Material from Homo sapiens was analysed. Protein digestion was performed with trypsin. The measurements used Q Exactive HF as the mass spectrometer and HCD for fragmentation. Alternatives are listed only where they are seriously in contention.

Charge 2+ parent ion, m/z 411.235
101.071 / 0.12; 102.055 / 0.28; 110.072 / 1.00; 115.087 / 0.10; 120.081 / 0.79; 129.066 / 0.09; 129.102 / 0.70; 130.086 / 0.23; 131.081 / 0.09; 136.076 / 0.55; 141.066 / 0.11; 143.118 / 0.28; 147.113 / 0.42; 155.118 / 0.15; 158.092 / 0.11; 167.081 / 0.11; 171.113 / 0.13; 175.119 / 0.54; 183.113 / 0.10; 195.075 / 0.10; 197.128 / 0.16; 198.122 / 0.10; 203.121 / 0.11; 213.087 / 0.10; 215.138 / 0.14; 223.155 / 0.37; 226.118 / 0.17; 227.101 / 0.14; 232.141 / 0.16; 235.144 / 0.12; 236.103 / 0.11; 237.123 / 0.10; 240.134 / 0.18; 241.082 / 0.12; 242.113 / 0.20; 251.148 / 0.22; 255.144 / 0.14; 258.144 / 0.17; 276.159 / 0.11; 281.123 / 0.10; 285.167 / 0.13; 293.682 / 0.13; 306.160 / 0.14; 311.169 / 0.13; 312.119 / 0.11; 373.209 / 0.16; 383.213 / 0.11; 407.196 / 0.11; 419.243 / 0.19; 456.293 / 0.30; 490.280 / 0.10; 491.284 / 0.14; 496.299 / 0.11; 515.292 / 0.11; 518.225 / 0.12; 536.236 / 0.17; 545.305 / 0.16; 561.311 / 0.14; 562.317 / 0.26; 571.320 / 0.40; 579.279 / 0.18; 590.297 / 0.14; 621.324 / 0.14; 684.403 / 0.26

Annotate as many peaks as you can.
- y1, 175.119
- y4, 456.293
- y5, 571.320
- y6, 684.403
- b2, 251.148
- b4 2+, 240.134
- y1-NH3, 158.092
- y2-NH3, 255.144
- a2, 223.155
- H immonium, 110.072

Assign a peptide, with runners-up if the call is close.
HLDIAPR (0.95)

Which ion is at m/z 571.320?
Peak at m/z 571.320, assigned y5: the last 5 residues (DIAPR), charge 1+.

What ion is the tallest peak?
m/z 110.072 is identified as H immonium, representing the immonium ion of histidine.

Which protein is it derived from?
Vesicular glutamate transporter 3 (SLC17A8, Q8NDX2), residues 438 to 444; it is shared, with other genes numbering 2.

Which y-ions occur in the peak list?
y1, y4, y5 and y6.